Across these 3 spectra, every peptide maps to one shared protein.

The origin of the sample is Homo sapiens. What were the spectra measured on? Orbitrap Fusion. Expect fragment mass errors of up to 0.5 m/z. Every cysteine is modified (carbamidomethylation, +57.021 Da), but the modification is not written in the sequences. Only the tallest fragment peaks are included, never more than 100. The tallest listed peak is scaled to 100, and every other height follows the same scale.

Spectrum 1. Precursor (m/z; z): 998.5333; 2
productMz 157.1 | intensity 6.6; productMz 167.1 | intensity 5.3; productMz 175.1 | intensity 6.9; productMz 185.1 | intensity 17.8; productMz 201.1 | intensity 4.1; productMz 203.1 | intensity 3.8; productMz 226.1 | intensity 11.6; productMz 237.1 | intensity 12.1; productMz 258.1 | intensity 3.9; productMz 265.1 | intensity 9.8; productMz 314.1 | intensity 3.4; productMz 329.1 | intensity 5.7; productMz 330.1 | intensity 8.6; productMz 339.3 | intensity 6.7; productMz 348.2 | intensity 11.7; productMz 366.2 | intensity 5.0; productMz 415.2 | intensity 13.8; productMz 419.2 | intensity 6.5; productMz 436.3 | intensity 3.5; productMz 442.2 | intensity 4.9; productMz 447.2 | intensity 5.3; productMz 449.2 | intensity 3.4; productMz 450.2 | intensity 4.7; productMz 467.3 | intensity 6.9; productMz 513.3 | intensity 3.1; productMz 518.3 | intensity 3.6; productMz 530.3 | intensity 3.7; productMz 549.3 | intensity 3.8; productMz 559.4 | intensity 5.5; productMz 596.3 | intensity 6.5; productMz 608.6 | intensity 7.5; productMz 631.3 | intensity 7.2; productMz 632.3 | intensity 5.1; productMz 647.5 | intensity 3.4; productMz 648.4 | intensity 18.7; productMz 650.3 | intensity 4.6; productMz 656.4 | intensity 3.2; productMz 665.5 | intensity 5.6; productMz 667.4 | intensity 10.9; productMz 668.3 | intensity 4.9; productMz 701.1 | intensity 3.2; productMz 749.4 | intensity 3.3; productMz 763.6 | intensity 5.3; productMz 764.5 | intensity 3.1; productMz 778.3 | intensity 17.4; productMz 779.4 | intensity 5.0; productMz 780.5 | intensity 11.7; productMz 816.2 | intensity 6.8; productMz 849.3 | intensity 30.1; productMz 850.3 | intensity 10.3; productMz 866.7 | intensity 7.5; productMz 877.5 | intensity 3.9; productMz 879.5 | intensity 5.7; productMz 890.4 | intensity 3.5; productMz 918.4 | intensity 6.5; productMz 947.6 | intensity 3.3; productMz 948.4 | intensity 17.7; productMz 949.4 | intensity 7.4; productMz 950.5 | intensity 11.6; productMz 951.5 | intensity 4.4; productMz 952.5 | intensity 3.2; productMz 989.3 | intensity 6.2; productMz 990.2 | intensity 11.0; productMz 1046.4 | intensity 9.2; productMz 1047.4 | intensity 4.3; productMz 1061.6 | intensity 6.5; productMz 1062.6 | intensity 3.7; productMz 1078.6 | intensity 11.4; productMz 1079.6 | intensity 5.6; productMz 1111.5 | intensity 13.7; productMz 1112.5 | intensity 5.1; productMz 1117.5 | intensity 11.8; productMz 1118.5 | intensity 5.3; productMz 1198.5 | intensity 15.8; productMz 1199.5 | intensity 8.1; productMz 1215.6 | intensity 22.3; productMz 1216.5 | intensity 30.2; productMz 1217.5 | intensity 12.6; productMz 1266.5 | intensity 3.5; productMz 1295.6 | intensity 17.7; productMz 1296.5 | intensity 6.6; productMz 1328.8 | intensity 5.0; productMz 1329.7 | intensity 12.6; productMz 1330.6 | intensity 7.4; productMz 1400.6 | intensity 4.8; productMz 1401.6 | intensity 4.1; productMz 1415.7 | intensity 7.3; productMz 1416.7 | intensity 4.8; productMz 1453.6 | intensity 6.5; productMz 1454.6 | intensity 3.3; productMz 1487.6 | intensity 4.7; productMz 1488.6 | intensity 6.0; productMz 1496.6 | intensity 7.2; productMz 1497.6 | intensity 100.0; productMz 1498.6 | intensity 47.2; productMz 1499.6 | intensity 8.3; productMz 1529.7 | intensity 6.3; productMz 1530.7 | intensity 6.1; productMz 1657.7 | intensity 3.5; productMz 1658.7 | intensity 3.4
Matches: {"TYTSQSIHQAVIAEQLAK(+8.01)": "very strong, 99%"}
Peak labels:
m/z 226.1: y2 +AK(+8.01)
m/z 339.3: y3 +L
m/z 467.3: y4 +Q
m/z 596.3: y5 +E
m/z 667.4: y6 +A
m/z 780.5: y7 +I
m/z 879.5: y8 +V
m/z 950.5: y9 +A
m/z 1078.6: y10 +Q
m/z 1215.6: y11 +H
m/z 1328.8: y12 +I
m/z 1415.7: y13 +S
m/z 948.4: y17^2
m/z 265.1: b2 +TY
m/z 366.2: b3 +T
m/z 918.4: b8
m/z 1046.4: b9 +Q
m/z 1117.5: b10 +A
m/z 1216.5: b11 +V
m/z 1329.7: b12 +I
m/z 1400.6: b13 +A
m/z 1529.7: b14 +E
m/z 1657.7: b15 +Q
m/z 449.2: y4-H2O
m/z 450.2: y4-NH3
m/z 1061.6: y10-NH3
m/z 348.2: b3-H2O
m/z 1198.5: b11-H2O
m/z 237.1: a2
m/z 890.4: a8
m/z 951.5: y9 M+1
m/z 1047.4: b9 M+1
m/z 1062.6: y10-NH3 M+1
m/z 1079.6: y10 M+1
m/z 1118.5: b10 M+1
m/z 1199.5: b11-H2O M+1
m/z 1217.5: b11 M+1
m/z 1330.6: b12 M+1
m/z 1401.6: b13 M+1
m/z 1416.7: y13 M+1
m/z 1530.7: b14 M+1
m/z 1658.7: b15 M+1

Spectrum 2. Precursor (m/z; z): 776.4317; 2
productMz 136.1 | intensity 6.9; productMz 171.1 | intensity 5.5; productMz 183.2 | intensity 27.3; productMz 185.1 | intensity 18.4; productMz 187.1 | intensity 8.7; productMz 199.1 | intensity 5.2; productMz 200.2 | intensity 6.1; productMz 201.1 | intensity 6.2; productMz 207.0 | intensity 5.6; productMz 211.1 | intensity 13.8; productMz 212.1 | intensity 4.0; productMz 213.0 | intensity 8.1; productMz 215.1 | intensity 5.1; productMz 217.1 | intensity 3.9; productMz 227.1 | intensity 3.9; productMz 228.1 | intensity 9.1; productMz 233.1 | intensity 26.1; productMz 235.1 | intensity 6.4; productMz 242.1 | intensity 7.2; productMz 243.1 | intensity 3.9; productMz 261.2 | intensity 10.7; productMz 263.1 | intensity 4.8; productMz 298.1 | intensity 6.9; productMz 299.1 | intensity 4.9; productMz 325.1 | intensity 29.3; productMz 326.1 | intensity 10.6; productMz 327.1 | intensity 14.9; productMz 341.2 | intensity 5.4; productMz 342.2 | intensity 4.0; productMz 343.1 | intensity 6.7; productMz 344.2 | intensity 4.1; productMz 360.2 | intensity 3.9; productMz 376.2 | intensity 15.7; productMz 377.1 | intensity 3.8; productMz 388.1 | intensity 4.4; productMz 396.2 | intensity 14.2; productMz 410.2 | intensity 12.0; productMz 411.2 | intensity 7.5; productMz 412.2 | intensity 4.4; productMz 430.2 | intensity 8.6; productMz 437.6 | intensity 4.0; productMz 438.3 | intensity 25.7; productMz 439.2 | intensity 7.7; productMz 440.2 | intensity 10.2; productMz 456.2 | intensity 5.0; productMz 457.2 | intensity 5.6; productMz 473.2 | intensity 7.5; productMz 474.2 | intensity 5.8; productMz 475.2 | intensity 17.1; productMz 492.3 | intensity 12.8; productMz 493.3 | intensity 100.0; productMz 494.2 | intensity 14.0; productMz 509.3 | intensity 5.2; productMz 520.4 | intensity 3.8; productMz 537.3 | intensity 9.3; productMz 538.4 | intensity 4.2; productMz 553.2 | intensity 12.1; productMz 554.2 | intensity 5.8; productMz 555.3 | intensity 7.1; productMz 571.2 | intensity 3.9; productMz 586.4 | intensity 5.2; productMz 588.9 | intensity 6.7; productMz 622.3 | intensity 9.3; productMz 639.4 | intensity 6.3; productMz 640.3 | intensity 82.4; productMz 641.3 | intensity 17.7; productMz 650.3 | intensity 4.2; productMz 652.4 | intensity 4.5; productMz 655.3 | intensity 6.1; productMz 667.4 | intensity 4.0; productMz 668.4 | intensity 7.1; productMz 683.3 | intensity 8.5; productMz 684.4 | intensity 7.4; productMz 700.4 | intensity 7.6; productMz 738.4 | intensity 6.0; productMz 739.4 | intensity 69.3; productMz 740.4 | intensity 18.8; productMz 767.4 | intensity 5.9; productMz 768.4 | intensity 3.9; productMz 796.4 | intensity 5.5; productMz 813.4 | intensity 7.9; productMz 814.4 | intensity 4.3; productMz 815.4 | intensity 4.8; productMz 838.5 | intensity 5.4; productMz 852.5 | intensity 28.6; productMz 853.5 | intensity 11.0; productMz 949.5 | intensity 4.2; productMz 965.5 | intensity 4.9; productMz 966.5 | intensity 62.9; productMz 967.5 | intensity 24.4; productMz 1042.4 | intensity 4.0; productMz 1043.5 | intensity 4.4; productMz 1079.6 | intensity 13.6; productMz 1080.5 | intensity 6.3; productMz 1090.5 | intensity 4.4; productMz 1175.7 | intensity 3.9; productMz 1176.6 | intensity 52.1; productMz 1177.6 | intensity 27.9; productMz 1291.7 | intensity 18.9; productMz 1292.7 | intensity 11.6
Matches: {"LFDPINLVFPPGGR(+10.01)": "very strong, 99%"}
Peak labels:
m/z 185.1: y1 +R(+10.01)
m/z 242.1: y2 +G
m/z 396.2: y4 +PG
m/z 493.3: y5 +P
m/z 640.3: y6 +F
m/z 739.4: y7 +V
m/z 852.5: y8 +L
m/z 966.5: y9 +N
m/z 1079.6: y10 +I
m/z 1176.6: y11 +P
m/z 1291.7: y12 +D
m/z 261.2: b2 +LF
m/z 376.2: b3 +D
m/z 473.2: b4 +P
m/z 586.4: b5 +I
m/z 700.4: b6 +N
m/z 813.4: b7 +L
m/z 475.2: y5-H2O
m/z 622.3: y6-H2O
m/z 949.5: y9-NH3
m/z 683.3: b6-NH3
m/z 796.4: b7-NH3
m/z 233.1: a2
m/z 767.4: precursor-H2O^2
m/z 377.1: b3 M+1
m/z 494.2: y5 M+1
m/z 641.3: y6 M+1
m/z 740.4: y7 M+1
m/z 814.4: b7 M+1
m/z 853.5: y8 M+1
m/z 967.5: y9 M+1
m/z 1080.5: y10 M+1
m/z 1177.6: y11 M+1

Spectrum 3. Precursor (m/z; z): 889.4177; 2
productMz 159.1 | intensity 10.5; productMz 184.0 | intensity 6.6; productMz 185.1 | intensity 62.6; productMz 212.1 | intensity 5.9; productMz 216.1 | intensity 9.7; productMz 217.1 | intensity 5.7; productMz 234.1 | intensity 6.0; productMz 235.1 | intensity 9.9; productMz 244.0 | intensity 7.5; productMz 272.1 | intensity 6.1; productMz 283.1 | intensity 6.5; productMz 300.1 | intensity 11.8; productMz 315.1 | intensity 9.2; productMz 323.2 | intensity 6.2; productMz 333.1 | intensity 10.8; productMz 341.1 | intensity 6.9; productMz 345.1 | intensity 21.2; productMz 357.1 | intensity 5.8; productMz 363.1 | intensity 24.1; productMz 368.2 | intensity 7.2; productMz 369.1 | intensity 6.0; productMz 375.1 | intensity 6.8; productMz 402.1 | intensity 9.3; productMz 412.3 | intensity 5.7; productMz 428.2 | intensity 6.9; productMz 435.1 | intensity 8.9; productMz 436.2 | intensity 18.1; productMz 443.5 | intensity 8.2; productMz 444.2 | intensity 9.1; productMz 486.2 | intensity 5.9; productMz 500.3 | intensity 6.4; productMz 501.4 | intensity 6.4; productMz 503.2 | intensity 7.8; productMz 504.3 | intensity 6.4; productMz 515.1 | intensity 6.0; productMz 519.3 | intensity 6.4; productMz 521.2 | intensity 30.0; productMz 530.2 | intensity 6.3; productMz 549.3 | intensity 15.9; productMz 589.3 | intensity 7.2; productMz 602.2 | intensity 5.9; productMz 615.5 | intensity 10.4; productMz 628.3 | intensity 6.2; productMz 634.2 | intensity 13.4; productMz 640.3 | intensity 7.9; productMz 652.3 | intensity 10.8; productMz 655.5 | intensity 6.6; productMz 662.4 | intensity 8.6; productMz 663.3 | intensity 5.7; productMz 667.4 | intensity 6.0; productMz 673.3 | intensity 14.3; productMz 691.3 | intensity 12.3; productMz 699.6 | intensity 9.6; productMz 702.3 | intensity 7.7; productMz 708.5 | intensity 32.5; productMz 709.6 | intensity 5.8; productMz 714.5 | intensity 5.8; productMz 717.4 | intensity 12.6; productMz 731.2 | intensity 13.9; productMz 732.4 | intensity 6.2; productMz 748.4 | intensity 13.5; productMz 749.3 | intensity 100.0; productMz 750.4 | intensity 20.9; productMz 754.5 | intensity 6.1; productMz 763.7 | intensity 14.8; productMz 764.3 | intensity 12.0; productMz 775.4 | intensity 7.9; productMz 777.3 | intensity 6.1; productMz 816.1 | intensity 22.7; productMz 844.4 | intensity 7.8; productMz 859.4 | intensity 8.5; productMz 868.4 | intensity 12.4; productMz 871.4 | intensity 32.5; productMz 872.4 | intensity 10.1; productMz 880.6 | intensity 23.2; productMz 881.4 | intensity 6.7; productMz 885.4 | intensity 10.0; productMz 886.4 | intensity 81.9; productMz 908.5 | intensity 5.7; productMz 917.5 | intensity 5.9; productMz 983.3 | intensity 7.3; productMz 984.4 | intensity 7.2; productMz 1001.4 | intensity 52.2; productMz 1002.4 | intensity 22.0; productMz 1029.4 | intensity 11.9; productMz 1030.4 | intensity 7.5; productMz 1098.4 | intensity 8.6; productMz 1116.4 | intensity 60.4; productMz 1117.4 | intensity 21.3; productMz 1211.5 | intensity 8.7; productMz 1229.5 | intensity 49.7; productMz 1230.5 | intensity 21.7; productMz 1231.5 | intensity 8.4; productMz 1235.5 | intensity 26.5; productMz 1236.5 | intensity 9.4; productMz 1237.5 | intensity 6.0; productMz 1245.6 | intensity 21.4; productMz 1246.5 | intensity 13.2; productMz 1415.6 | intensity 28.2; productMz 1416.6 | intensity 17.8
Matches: {"FSQWLDDHPSEK(+8.01)DR(+10.01)": "very strong, 99%"}
Peak labels:
m/z 185.1: y1 +R(+10.01)
m/z 300.1: y2 +D
m/z 436.2: y3 +K(+8.01)
m/z 652.3: y5 +SE
m/z 749.3: y6 +P
m/z 886.4: y7 +H
m/z 444.2: y7^2
m/z 1001.4: y8 +D
m/z 501.4: y8^2
m/z 1116.4: y9 +D
m/z 1229.5: y10 +L
m/z 615.5: y10^2
m/z 1415.6: y11 +W
m/z 708.5: y11^2
m/z 816.1: y13^2 +SQ
m/z 235.1: b2 +FS
m/z 363.1: b3 +Q
m/z 549.3: b4 +W
m/z 662.4: b5 +L
m/z 777.3: b6 +D
m/z 1029.4: b8 +DH
m/z 283.1: y2-NH3
m/z 868.4: y7-H2O
m/z 345.1: b3-H2O
m/z 521.2: a4
m/z 634.2: a5 or y5-H2O
m/z 1098.4: y9-H2O or a9
m/z 880.6: precursor-H2O^2
m/z 159.1: imm. W
m/z 750.4: y6 M+1
m/z 1002.4: y8 M+1
m/z 1030.4: b8 M+1
m/z 1117.4: y9 M+1
m/z 1230.5: y10 M+1
m/z 1416.6: y11 M+1

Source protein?
Conserved oligomeric Golgi complex subunit 5 (COG5, Q9UP83).

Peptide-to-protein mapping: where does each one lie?
TYTSQSIHQAVIAEQLAK (77-94), LFDPINLVFPPGGR (493-506), FSQWLDDHPSEKDR (805-818).

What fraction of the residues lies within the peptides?
46 of 860 residues; coverage 5%.